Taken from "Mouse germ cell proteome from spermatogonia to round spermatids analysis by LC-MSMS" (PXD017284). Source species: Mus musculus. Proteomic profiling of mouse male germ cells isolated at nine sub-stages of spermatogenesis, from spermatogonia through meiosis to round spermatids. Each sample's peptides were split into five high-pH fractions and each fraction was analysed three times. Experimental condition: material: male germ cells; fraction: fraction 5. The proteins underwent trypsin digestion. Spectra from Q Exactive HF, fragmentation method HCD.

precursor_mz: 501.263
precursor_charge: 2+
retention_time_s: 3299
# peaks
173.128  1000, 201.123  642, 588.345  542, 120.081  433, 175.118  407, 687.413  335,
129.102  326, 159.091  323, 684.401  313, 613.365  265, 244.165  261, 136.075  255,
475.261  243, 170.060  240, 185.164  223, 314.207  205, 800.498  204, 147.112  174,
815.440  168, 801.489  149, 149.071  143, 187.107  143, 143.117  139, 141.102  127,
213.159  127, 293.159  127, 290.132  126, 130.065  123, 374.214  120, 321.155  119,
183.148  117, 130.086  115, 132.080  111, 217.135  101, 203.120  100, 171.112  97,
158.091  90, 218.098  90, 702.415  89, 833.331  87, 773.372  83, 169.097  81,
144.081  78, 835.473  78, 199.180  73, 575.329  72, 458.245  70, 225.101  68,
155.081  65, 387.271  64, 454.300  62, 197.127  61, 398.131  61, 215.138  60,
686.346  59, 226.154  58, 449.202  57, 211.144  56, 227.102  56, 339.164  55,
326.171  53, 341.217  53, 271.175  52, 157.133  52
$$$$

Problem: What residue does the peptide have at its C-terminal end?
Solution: R, that is, arginine.

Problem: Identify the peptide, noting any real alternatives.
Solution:
* WMAPEVIR	95%
* WMAPEVLR	5%

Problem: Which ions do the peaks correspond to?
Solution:
| m/z | ion |
|---|---|
| 158.091 | y1-17 |
| 159.091 | Imm-W |
| 175.118 | y1 |
| 271.175 | y2-17 |
| 290.132 | a2 |
| 387.271 | y3 |
| 613.365 | y5 |
| 684.401 | y6 |
| 815.440 | y7 |

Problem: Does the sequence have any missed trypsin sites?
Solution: The peptide contains none.

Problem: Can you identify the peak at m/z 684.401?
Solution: The m/z 684.401 peak is y6, meaning the last 6 residues (APEVIR), charge 1+.